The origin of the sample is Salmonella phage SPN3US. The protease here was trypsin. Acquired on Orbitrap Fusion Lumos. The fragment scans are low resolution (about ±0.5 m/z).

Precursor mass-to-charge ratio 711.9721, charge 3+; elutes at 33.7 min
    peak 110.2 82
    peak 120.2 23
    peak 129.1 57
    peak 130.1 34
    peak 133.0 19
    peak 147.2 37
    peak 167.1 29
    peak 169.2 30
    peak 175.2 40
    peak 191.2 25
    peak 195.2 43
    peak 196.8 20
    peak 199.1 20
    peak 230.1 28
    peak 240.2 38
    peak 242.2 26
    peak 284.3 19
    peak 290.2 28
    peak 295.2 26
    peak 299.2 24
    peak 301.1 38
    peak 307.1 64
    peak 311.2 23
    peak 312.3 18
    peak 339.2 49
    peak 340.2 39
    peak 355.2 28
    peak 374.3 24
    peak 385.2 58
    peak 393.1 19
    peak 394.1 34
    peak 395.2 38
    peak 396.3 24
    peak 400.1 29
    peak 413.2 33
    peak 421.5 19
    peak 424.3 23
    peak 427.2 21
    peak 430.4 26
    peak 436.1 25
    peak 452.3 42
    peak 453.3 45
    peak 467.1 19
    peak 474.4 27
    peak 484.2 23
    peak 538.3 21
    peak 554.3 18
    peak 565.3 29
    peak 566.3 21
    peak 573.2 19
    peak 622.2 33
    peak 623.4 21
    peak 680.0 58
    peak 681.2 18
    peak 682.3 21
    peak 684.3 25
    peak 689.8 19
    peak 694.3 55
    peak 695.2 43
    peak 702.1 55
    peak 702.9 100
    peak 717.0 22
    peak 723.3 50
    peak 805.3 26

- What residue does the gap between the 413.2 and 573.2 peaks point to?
  The match is cysteine (C) with carbamidomethylation: gap 160.0, residue mass 160.0.

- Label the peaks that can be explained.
  y1 at 147.2, y2 at 307.1, y3 at 436.1, y5 at 622.2, y6 at 723.3, y8(2+) at 474.4, y13(2+) at 717.0, b4 at 413.2, b5 at 573.2, b6 at 702.1, b7(2+) at 400.1, y1-H2O at 129.1, immonium H at 110.2, immonium F at 120.2

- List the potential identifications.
  AFGHC[+57.0215]EPVSSDSHTSVEC[+57.0215]K (secure, 99%)

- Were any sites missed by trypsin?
  It has none.

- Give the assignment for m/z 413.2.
  Ion b4 is the peak at m/z 413.2: the first 4 residues (AFGH), charge 1+.

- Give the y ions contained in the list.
  y1, y2, y3, y5, y6, y8 and y13.